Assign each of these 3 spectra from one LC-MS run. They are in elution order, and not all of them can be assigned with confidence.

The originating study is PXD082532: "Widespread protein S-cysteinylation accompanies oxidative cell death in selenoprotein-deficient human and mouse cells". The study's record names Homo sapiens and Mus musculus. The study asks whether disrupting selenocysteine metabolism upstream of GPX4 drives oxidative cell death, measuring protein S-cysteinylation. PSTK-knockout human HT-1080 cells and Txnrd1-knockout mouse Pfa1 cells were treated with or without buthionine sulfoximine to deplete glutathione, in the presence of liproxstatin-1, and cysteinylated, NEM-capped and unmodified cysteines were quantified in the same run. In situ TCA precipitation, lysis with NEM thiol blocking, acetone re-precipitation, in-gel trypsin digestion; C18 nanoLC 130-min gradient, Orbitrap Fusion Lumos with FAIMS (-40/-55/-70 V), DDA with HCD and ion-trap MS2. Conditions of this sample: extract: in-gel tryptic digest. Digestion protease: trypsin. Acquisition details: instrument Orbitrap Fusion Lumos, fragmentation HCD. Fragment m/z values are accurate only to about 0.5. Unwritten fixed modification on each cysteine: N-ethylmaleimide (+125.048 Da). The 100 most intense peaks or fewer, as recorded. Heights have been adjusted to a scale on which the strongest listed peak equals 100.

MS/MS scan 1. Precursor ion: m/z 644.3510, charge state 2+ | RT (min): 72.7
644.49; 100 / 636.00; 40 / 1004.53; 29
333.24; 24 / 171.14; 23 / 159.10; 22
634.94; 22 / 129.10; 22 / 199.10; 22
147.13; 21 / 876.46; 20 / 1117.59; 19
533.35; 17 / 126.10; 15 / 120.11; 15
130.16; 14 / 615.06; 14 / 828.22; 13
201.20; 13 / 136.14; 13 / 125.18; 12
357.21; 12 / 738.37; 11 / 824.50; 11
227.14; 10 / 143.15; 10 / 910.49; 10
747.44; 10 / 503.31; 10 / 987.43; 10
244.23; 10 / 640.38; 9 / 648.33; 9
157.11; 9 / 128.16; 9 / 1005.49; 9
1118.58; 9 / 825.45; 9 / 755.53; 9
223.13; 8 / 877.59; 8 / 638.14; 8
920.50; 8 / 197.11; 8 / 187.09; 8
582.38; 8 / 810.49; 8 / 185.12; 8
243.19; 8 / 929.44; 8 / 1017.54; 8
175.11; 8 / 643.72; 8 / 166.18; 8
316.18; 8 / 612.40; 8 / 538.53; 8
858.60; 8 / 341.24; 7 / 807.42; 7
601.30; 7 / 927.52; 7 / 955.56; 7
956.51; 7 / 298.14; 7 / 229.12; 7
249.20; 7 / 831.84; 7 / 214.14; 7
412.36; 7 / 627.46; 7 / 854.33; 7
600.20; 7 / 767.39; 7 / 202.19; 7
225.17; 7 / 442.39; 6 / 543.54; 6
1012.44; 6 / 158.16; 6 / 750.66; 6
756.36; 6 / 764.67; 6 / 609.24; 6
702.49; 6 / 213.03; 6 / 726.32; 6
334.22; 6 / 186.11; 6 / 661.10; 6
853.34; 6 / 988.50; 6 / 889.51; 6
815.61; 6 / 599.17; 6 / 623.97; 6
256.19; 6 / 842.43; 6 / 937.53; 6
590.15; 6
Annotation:
147.13 → y1
333.24 → y2
533.35 → y4
648.33 → y5
747.44 → y6
876.46 → y7
1004.53 → y8
1117.59 → y9
171.14 → b1
412.36 → b3
640.38 → b5
842.43 → b7
955.56 → b8
129.10 → y1-H2O
738.37 → b6-NH3
937.53 → b8-H2O
143.15 → a1
256.19 → a2
159.10 → W immonium
877.59 → y7 iso1
1005.49 → y8 iso1
1118.58 → y9 iso1
Peptide matches:
1. [+42.0106]-KLQEVDSLWK	90%
Explained intensity: 28%

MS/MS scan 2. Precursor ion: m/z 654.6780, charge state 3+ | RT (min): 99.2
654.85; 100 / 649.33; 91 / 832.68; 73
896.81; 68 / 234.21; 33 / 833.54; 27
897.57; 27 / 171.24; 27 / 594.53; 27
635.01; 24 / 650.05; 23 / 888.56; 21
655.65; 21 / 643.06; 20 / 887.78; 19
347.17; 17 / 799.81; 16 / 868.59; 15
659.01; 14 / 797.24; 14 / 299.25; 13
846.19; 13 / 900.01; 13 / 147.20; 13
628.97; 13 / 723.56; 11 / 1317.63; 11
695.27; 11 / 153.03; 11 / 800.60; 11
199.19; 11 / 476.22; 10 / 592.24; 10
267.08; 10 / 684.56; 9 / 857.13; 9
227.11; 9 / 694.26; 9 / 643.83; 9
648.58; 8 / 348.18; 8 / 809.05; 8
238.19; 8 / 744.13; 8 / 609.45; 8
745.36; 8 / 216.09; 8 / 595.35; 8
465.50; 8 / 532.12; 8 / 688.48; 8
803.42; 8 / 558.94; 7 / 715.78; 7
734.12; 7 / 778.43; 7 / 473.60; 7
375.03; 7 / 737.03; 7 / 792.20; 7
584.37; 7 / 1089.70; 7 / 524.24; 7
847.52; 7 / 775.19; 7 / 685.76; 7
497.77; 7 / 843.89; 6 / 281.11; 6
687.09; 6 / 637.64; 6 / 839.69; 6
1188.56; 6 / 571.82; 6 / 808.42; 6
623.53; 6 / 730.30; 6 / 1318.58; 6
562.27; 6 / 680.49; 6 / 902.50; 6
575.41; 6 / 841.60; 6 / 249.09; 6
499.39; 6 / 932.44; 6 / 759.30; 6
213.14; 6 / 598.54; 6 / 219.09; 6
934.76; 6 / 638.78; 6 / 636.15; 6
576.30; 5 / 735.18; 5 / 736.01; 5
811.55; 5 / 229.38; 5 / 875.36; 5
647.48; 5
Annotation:
147.20 → y1
234.21 → y2
347.17 → y3
476.22 → y4
575.41 → y5
688.48 → y6
803.42 → y7
594.53 → y10++
659.01 → y11++
723.56 → y12++
797.24 → y13++
832.68 → y14++
896.81 → y15++
171.24 → b1
299.25 → b2
888.56 → b7
744.13 → b12++
808.42 → b13++
650.05 → y11-H2O++
499.39 → b4-H2O
628.97 → b10-H2O++
Peptide matches:
1. [+42.0106]-KQAFEELRDDLVELSK	90%
Explained intensity: 33%; Protein: Pumilio homolog 3 (PUM3, Q15397); Location: 196-211

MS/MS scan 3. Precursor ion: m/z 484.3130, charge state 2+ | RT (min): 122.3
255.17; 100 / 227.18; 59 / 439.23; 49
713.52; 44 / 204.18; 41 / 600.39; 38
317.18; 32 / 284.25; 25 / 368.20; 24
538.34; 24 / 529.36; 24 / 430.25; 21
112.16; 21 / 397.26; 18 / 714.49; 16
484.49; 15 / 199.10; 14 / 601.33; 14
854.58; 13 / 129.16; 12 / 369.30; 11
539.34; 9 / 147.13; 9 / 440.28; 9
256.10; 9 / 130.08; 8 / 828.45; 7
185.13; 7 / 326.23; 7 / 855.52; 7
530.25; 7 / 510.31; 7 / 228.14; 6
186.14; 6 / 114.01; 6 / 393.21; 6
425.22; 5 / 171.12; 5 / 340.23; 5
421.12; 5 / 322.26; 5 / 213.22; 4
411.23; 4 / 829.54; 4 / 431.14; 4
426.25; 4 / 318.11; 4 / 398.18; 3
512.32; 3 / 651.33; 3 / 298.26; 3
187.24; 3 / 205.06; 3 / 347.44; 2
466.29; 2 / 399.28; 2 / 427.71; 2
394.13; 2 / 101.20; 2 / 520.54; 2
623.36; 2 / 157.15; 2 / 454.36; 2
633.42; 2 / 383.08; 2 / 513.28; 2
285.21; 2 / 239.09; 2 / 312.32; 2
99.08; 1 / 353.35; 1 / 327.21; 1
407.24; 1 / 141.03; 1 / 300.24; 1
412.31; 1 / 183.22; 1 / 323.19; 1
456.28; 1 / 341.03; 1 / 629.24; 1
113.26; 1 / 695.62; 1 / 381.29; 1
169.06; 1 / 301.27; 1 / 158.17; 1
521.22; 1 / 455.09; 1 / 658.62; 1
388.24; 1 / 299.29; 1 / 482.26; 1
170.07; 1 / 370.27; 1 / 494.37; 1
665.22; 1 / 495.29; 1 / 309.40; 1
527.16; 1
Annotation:
147.13 → y1
204.18 → y2
317.18 → y3
430.25 → y4
529.36 → y5
600.39 → y6
713.52 → y7
828.45 → y8
255.17 → b2
368.20 → b3
439.23 → b4
538.34 → b5
651.33 → b6
129.16 → y1-H2O
512.32 → y5-NH3
112.16 → a1
227.18 → a2
340.23 → a3
411.23 → a4
510.31 → a5
431.14 → y4 iso1
440.28 → b4 iso1
530.25 → y5 iso1
539.34 → b5 iso1
601.33 → y6 iso1
714.49 → y7 iso1
829.54 → y8 iso1
Peptide matches:
1. [+26.0157]-IDLAVLLGK	75%